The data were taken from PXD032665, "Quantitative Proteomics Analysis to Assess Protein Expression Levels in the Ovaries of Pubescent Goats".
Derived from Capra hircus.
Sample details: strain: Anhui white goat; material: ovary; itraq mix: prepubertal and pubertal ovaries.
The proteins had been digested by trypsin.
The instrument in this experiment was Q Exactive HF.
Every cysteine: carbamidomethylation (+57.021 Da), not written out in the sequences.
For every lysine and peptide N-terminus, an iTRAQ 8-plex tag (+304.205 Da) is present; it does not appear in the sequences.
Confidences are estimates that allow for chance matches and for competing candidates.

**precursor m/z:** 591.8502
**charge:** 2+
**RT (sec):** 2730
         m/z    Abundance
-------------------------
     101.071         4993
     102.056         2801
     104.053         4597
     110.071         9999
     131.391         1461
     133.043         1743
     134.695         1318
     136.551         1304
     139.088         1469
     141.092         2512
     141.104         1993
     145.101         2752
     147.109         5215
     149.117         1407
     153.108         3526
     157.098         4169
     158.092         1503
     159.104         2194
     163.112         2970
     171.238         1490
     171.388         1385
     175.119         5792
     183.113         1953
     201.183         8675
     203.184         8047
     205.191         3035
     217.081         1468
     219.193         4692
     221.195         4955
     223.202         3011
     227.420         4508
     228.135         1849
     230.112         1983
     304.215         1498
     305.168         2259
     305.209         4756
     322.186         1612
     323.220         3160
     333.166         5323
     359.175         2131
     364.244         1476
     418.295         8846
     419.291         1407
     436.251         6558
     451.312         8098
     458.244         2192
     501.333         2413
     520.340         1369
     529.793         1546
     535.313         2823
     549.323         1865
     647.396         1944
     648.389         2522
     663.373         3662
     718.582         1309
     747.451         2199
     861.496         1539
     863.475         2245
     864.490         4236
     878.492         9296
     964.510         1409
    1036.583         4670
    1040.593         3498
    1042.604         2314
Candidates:
1. MVQVVFR, 90%
Modifications: only the fixed ones | Precursor mass error: -3.3 ppm | Cleavages seen: 5 of 6 | Observed mass: 1181.686 Da | Order not shown by the fragments: none
Assigned peaks: b1 436.251; y1 175.119; Q immonium 101.071; whole tag 305.209; M immonium 104.053; b3 663.373; b2 535.313; y5 648.389; y6 747.451; y2 322.186; y1-NH3 158.092